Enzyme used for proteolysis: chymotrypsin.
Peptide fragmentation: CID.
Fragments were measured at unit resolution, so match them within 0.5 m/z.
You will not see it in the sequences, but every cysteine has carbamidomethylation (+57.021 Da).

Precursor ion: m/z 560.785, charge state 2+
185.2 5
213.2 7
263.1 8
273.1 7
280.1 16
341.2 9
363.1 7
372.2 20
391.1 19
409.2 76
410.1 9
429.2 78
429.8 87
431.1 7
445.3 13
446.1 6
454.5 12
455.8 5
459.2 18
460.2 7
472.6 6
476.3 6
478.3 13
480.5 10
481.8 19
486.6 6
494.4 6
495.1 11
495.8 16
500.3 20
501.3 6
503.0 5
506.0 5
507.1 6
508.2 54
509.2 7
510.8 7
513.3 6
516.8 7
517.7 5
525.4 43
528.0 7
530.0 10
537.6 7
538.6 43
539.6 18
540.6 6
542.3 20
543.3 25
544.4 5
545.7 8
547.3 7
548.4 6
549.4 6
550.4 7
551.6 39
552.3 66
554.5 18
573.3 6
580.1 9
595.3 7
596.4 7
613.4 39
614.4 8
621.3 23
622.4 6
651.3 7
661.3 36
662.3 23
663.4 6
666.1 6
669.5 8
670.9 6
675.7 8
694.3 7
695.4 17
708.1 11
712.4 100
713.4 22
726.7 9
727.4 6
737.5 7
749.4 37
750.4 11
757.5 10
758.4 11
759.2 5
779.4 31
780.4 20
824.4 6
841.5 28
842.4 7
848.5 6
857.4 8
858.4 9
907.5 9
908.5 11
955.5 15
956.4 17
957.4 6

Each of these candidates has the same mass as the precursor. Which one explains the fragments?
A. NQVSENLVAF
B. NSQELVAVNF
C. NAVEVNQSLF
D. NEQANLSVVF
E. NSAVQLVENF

NSAVQLVENF, candidate E. Matched b and y ions per candidate: 3 for A, 7 for B, 4 for C, 4 for D and 13 for E.

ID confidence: firm, 99%
Assignments: y2-NH3 = 263.1; b3 = 273.1; y2 = 280.1; b4 = 372.2; y3 = 409.2; y3 iso1 = 410.1; b5 = 500.3; b5 iso1 = 501.3; y4 = 508.2; y4 iso1 = 509.2; p-H2O++ = 552.3; b6-H2O = 595.3; b6-NH3 = 596.4; b6 = 613.4; b6 iso1 = 614.4; y5 = 621.3; y5 iso1 = 622.4; b7-H2O = 694.3; b7-NH3 = 695.4; b7 = 712.4; b7 iso1 = 713.4; y6 = 749.4; y6 iso1 = 750.4; b8-NH3 = 824.4; b8 = 841.5; b8 iso1 = 842.4; y7 = 848.5; b9 = 955.5